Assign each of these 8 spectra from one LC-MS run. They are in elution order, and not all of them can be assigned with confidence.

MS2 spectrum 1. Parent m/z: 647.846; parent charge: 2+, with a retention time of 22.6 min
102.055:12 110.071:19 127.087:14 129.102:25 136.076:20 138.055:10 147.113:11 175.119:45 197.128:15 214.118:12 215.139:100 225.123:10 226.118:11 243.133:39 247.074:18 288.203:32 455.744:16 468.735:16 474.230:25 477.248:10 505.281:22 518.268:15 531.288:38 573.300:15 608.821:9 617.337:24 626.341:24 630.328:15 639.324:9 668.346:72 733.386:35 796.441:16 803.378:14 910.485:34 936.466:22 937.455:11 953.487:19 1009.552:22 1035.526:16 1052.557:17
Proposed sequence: EIVNK[Carbamyl]HNELR (35%)
Ions assigned:
102.055 12 a1
110.071 19 Imm-H
127.087 14 ?
129.102 25 ?
136.076 20 ?
138.055 10 ?
147.113 11 ?
175.119 45 y1
197.128 15 ?
214.118 12 internal VN
215.139 100 a2
225.123 10 b2-H2O
226.118 11 ?
243.133 39 b2
247.074 18 ?
288.203 32 y2
455.744 16 ?
468.735 16 y7-NH3^2
474.230 25 ?
477.248 10 y7^2
505.281 22 ?
518.268 15 y8-NH3^2
531.288 38 y4
573.300 15 ?
608.821 9 ?
617.337 24 ?
626.341 24 ?
630.328 15 ?
639.324 9 parent-NH3^2
668.346 72 y5
733.386 35 ?
796.441 16 ?
803.378 14 ?
910.485 34 ?
936.466 22 y7-NH3
937.455 11 ?
953.487 19 y7
1009.552 22 ?
1035.526 16 y8-NH3
1052.557 17 y8

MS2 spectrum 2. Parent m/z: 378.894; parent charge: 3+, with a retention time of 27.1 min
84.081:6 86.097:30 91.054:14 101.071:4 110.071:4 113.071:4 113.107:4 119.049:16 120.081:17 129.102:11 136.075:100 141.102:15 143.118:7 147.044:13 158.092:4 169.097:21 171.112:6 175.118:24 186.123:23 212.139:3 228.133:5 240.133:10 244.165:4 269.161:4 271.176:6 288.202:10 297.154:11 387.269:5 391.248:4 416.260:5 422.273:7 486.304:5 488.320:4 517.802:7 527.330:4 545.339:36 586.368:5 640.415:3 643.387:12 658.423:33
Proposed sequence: YGAK[Carbamidomethyl]LGTVIR (90%)
Calculated monoisotopic mass: 1133.6557 Da
Cleavages seen: 8 of 9
Ions assigned:
84.081 6 ?
86.097 30 Imm-L/I
91.054 14 ?
101.071 4 ?
110.071 4 ?
113.071 4 ?
113.107 4 ?
119.049 16 ?
120.081 17 ?
129.102 11 ?
136.075 100 Imm-Y
141.102 15 ?
143.118 7 internal LG-CO
147.044 13 ?
158.092 4 y1-NH3
169.097 21 ?
171.112 6 internal LG
175.118 24 y1
186.123 23 ?
212.139 3 ?
228.133 5 ?
240.133 10 ?
244.165 4 ?
269.161 4 ?
271.176 6 y2-NH3
288.202 10 y2
297.154 11 ?
387.269 5 y3
391.248 4 ?
416.260 5 ?
422.273 7 y7^2
486.304 5 y9^2
488.320 4 y4
517.802 7 ?
527.330 4 y5-H2O
545.339 36 y5
586.368 5 ?
640.415 3 y6-H2O
643.387 12 ?
658.423 33 y6

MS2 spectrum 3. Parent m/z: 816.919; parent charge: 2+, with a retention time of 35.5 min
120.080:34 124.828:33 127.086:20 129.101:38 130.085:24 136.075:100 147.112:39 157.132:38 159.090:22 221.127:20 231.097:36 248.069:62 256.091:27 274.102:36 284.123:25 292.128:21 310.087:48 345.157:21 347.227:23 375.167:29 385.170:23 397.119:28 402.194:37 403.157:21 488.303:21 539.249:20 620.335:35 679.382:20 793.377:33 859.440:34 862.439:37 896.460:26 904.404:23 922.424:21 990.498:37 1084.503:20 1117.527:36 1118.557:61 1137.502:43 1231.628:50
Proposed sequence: TEK[Carbamyl]LQQNQSWTVK (55%) or [Carbamyl]-TEKLQQNQSWTVK (35%)
Ions assigned under the best match:
120.080 34 ?
124.828 33 ?
127.086 20 ?
129.101 38 y1-H2O
130.085 24 y1-NH3
136.075 100 ?
147.112 39 y1
157.132 38 ?
159.090 22 Imm-W
221.127 20 ?
231.097 36 b2
248.069 62 ?
256.091 27 ?
274.102 36 ?
284.123 25 ?
292.128 21 ?
310.087 48 ?
345.157 21 ?
347.227 23 y3
375.167 29 internal SWT
385.170 23 b3-NH3
397.119 28 ?
402.194 37 b3
403.157 21 ?
488.303 21 ?
539.249 20 ?
620.335 35 y5
679.382 20 ?
793.377 33 ?
859.440 34 ?
862.439 37 y7
896.460 26 ?
904.404 23 ?
922.424 21 ?
990.498 37 y8
1084.503 20 ?
1117.527 36 ?
1118.557 61 y9
1137.502 43 ?
1231.628 50 y10

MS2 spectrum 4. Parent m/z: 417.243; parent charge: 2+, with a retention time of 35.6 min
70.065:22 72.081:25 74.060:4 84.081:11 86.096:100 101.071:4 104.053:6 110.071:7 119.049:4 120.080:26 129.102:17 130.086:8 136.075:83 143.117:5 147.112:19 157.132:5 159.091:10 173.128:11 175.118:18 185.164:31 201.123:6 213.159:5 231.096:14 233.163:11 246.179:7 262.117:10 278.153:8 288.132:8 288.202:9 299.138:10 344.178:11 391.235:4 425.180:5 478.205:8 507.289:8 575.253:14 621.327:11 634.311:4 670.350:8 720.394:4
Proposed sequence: LTLDLMK (35%) or LTVELMK (20%) or TLDIMLK (15%)
Ions assigned under the best match:
70.065 22 ?
72.081 25 ?
74.060 4 Imm-T
84.081 11 Imm-K-NH3
86.096 100 Imm-L/I
101.071 4 ?
104.053 6 Imm-M
110.071 7 ?
119.049 4 ?
120.080 26 ?
129.102 17 y1-H2O
130.086 8 y1-NH3
136.075 83 ?
143.117 5 ?
147.112 19 y1
157.132 5 ?
159.091 10 ?
173.128 11 ?
175.118 18 ?
185.164 31 ?
201.123 6 ?
213.159 5 ?
231.096 14 ?
233.163 11 ?
246.179 7 ?
262.117 10 ?
278.153 8 y2
288.132 8 ?
288.202 9 ?
299.138 10 ?
344.178 11 ?
391.235 4 y3
425.180 5 ?
478.205 8 ?
507.289 8 ?
575.253 14 ?
621.327 11 ?
634.311 4 ?
670.350 8 ?
720.394 4 y6

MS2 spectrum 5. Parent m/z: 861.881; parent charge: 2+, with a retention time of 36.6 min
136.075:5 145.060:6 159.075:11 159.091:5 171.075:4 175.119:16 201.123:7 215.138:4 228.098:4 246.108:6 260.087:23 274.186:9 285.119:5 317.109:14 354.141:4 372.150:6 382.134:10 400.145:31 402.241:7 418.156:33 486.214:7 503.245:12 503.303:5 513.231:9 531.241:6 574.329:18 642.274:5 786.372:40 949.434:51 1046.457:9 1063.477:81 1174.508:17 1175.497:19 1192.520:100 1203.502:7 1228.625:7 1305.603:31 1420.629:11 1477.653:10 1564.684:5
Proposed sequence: TGSGDIENYN[Ammonia-loss]DATQVR (75%)
Ions assigned:
136.075 5 Imm-Y
145.060 6 internal GS
159.075 11 b2
159.091 5 ?
171.075 4 ?
175.119 16 y1
201.123 7 ?
215.138 4 ?
228.098 4 b3-H2O
246.108 6 b3
260.087 23 internal SGD
274.186 9 y2
285.119 5 b4-H2O
317.109 14 internal GSGD
354.141 4 ?
372.150 6 ?
382.134 10 ?
400.145 31 b5-H2O
402.241 7 y3
418.156 33 b5
486.214 7 ?
503.245 12 a6
503.303 5 ?
513.231 9 b6-H2O
531.241 6 b6
574.329 18 y5
642.274 5 b7-H2O
786.372 40 y7
949.434 51 y8
1046.457 9 y9-NH3
1063.477 81 y9
1174.508 17 y10-H2O
1175.497 19 y10-NH3
1192.520 100 y10
1203.502 7 ?
1228.625 7 ?
1305.603 31 y11
1420.629 11 y12
1477.653 10 y13
1564.684 5 y14

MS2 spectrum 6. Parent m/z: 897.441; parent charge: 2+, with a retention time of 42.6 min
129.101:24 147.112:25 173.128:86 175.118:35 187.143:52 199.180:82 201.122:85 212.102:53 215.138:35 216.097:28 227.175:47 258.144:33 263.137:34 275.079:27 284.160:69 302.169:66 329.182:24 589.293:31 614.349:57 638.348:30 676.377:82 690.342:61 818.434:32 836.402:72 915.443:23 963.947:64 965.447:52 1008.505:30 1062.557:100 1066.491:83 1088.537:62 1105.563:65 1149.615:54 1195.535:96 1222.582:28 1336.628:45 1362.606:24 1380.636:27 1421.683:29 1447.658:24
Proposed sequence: not identified

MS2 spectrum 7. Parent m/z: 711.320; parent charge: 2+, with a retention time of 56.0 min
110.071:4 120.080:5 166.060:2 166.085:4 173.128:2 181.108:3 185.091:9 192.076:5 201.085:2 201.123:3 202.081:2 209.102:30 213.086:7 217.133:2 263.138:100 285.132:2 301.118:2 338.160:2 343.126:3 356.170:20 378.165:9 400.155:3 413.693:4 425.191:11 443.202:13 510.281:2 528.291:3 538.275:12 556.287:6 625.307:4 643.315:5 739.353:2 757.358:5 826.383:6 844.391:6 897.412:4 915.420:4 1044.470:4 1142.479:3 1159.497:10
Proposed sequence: AHFSISNSAEDPF (99%)
Calculated monoisotopic mass: 1420.6259 Da
Cleavages seen: 11 of 12
Specificity: one end was not made by the enzyme
Ions assigned:
110.071 4 Imm-H
120.080 5 Imm-F
166.060 2 ?
166.085 4 y1
173.128 2 internal SI-CO
181.108 3 a2
185.091 9 internal DP-CO
192.076 5 ?
201.085 2 internal AE
201.123 3 internal SI
202.081 2 internal SN
209.102 30 b2
213.086 7 internal DP
217.133 2 ?
263.138 100 y2
285.132 2 internal HF
301.118 2 ?
338.160 2 b3-H2O
343.126 3 ?
356.170 20 b3
378.165 9 y3
400.155 3 ?
413.693 4 b8-H2O^2
425.191 11 b4-H2O
443.202 13 b4
510.281 2 ?
528.291 3 a5
538.275 12 b5-H2O
556.287 6 b5
625.307 4 b6-H2O
643.315 5 b6
739.353 2 b7-H2O
757.358 5 b7
826.383 6 b8-H2O
844.391 6 b8
897.412 4 b9-H2O
915.420 4 b9
1044.470 4 b10
1142.479 3 b11-NH3
1159.497 10 b11

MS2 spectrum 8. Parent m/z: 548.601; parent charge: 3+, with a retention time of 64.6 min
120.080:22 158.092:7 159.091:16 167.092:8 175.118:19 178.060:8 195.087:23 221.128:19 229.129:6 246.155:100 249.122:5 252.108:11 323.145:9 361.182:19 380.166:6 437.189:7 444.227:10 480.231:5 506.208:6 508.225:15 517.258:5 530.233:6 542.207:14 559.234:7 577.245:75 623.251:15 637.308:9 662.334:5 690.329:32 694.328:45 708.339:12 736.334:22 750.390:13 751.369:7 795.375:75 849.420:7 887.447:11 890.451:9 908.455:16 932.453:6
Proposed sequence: GHGAGGAS[Formyl]ILTFWDAR (90%)
Calculated monoisotopic mass: 1642.7852 Da
Cleavages seen: 13 of 15
Ions assigned:
120.080 22 Imm-F
158.092 7 y1-NH3
159.091 16 Imm-W
167.092 8 a2
175.118 19 y1
178.060 8 ?
195.087 23 b2
221.128 19 internal TF-CO
229.129 6 y2-NH3
246.155 100 y2
249.122 5 internal TF
252.108 11 b3
323.145 9 b4
361.182 19 y3
380.166 6 b5
437.189 7 b6
444.227 10 ?
480.231 5 a7
506.208 6 ?
508.225 15 b7
517.258 5 ?
530.233 6 y4-NH3
542.207 14 ?
559.234 7 ?
577.245 75 ?
623.251 15 b8
637.308 9 ?
662.334 5 ?
690.329 32 ?
694.328 45 y5
708.339 12 a9
736.334 22 b9
750.390 13 ?
751.369 7 ?
795.375 75 y6
849.420 7 b10
887.447 11 ?
890.451 9 y7-H2O
908.455 16 y7
932.453 6 b11-H2O

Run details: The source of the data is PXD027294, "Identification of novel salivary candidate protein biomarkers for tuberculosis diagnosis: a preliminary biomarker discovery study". Biological source: Homo sapiens. The sample: material: saliva. For digestion, trypsin was used. How were the spectra acquired? On Q Exactive, using HCD.